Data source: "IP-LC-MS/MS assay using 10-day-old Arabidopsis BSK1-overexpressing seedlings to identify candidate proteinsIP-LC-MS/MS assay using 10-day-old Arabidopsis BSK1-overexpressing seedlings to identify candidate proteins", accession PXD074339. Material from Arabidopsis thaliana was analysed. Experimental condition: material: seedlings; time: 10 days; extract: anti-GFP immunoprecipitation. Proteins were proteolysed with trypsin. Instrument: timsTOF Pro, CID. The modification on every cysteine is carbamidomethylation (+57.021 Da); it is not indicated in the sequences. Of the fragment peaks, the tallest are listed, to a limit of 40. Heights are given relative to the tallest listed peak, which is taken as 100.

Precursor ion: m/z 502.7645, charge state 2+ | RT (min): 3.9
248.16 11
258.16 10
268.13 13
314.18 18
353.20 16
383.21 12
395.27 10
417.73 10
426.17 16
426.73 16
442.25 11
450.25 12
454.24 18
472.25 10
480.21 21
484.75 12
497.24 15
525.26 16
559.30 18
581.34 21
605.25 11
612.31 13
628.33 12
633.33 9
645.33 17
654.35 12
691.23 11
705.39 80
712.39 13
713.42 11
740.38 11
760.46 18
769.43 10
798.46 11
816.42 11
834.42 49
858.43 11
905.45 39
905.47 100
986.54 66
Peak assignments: 248.16 y2 +TK, 705.39 y6, 353.20 y6(2+), 834.42 y7 +E, 905.45 y8 +A, 628.33 b6, 858.43 b8 +ET, 816.42 y7-18
Leading candidate: VAEKEAETK
Assignment confidence: firm, 99%
Other possibilities: none
Modifications: none
Monoisotopic mass: 1003.5186 Da
Bonds covered: 6 of 8
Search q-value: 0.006
Measured neutral mass: 1003.514 Da
Order taken from the database: K4-A6